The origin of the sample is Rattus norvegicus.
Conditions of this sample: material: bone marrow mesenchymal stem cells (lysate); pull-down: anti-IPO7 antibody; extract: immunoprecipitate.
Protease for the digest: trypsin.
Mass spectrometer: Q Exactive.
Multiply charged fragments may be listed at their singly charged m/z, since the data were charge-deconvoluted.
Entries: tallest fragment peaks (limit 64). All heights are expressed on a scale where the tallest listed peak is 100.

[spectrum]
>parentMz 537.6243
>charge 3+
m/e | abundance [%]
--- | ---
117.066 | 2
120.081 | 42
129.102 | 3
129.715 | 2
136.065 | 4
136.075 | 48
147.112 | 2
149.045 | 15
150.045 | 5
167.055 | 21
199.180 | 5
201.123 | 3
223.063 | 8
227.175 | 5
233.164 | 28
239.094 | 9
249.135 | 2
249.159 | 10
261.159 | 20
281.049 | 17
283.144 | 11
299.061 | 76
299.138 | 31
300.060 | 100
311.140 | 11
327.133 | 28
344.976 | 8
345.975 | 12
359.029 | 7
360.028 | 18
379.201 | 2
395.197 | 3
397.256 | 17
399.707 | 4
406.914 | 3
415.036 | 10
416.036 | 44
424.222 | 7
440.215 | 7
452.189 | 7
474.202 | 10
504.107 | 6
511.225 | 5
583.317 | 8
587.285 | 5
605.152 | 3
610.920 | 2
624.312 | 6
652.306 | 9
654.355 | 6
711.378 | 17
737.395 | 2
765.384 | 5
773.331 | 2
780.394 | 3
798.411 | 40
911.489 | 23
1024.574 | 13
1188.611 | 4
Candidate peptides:
1. IFYYLLSGAGEHLK: very strong, 99%
Mods: none
Calculated mass: 1609.8504 Da
Precursor mass error: +0.4 ppm
Matched intensity: 37%
Bonds covered: 10 of 13
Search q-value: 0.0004
Observed mass: 1609.851 Da
Peptide ends: one end was not made by the enzyme
Labelled peaks: [(136.075, "immonium Y"), (120.081, "immonium F"), (798.411, "y(8)"), (233.164, "a(2)"), (911.489, "y(9)"), (261.159, "b(2)"), (397.256, "y(3)"), (711.378, "y(7)"), (1024.574, "y(10)"), (474.202, "internal FYY"), (583.317, "y(5)"), (440.215, "internal YYL"), (424.222, "b(3)"), (654.355, "y(6)"), (587.285, "b(4)"), (399.707, "y(8)^2"), (129.102, "y(1)-H2O"), (780.394, "y(8)-H2O"), (147.112, "y(1)")]